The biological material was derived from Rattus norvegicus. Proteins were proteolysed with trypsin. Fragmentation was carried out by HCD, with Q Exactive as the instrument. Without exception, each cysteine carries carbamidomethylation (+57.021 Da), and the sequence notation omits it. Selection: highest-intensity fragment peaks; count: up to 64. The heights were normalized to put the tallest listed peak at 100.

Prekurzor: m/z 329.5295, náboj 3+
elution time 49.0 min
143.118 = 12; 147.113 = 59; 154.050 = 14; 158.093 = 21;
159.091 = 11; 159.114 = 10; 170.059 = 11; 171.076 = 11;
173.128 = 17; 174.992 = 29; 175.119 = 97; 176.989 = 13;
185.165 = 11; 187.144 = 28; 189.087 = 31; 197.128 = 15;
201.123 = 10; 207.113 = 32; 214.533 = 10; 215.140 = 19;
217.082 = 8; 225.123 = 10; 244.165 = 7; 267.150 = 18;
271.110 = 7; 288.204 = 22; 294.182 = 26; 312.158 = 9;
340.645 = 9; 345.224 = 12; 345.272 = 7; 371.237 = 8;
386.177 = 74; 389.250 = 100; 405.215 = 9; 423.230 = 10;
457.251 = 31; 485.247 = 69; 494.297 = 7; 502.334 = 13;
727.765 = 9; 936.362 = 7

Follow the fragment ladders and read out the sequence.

With a charge of 3+, the precursor at m/z 329.5295 amounts to 985.567 Da as a neutral molecule.

The y-ion series, read from the C-terminus, with a start of 19.018 (water plus a proton):
y1 175.119: +156.101 = R
y2 288.204: +113.085 = L/I
y3 389.250: +101.046 = T
y4 502.334: +113.084 = L/I
Step from the last y ion to MH+: 484.24 = an unread stretch

Starting from a proton (1.007), the b series reads from the N-terminus:
b? 386.177: +385.170 = an unread stretch
b? 485.247: +99.070 = V

From these steps alone: (385.170 Da)VLTLR. L = Leu or Ile.

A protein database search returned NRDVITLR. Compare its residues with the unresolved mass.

385.170 Da is NRD, whose residues add up to 385.171.
Whole peptide: calculated 985.567 Da, measured 985.567.

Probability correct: 99%
Peak assignments:
ion	m/z
y1-NH3	158.093
y1	175.119
internal IT-CO	187.144
internal IT-H2O	197.128
internal IT	215.140
y2	288.204
y3-H2O	371.237
b3	386.177
y3	389.250
a4	457.251
b4	485.247
y4	502.334